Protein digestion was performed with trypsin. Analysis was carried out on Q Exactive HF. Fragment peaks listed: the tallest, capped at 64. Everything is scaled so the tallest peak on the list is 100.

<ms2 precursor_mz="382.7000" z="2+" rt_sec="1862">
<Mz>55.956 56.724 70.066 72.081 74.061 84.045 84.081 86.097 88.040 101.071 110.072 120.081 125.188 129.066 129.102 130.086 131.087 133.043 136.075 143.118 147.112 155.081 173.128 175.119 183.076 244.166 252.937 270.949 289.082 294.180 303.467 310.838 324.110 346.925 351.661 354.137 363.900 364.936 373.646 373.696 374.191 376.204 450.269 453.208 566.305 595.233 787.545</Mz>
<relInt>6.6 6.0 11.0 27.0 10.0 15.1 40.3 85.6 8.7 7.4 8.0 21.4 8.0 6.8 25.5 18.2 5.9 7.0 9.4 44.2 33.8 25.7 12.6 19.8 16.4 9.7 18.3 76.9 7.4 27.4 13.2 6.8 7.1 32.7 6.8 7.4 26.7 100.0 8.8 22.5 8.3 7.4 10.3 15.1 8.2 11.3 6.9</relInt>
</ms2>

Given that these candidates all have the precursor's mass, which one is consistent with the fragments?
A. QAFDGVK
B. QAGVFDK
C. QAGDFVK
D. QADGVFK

Option D: QADGVFK. b and y ions matched to peaks: 1 for A, 1 for B, 1 for C and 3 for D.

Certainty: fairly high, 95%
Fragment assignments:
147.112 → y1
294.180 → y2
450.269 → y4
129.102 → y1-18
130.086 → y1-17
183.076 → b2-17
354.137 → b4-18
453.208 → b5-18
101.071 → a1
373.696 → prec-18^2+
374.191 → prec-17^2+
72.081 → immonium V
84.045 → immonium Q-17
84.081 → immonium K-17
88.040 → immonium D
120.081 → immonium F